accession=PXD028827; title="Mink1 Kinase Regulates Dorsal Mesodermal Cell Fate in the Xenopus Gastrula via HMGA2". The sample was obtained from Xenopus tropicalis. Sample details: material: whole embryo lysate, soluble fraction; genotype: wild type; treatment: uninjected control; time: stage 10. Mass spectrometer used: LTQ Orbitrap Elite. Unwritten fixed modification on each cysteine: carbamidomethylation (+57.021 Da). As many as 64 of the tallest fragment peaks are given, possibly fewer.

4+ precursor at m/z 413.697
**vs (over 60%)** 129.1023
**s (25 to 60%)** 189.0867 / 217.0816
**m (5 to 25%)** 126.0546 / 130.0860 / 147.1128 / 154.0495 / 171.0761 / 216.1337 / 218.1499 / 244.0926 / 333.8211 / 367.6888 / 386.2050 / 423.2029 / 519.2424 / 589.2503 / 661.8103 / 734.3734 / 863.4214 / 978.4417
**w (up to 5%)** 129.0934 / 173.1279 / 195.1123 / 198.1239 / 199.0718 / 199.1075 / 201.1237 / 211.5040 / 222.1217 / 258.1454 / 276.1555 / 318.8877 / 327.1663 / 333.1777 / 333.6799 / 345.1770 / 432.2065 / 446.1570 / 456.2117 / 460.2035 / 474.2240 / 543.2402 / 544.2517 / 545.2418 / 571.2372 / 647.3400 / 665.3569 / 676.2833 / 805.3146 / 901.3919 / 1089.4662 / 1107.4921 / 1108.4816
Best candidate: ISESKEN[Deamidated]ESKDQEK
Posterior probability: 0.99
Also possible: none in contention
Theoretical neutral mass: 1650.7584 Da
Measured neutral mass: 1650.759 Da
Ions assigned:
y1: 147.1128
y2: 276.1555
y4: 519.2424
y5: 647.3400
y6: 734.3734
y6(2+): 367.6888
y7: 863.4214
y7(2+): 432.2065
y8: 978.4417
y9: 1107.4921
y11(2+): 661.8103
b2: 201.1237
y1-18: 129.1023
y1-17: 130.0860
y2-18: 258.1454
y3-18: 386.2050
y7-18(2+): 423.2029
y9-18: 1089.4662
y9-18(2+): 545.2418
b8-17: 901.3919
a2: 173.1279
internal ESK-18: 327.1663
internal ESK: 345.1770
internal SKEN[Deamidated]: 460.2035
internal ESKE: 474.2240
y9 iso1: 1108.4816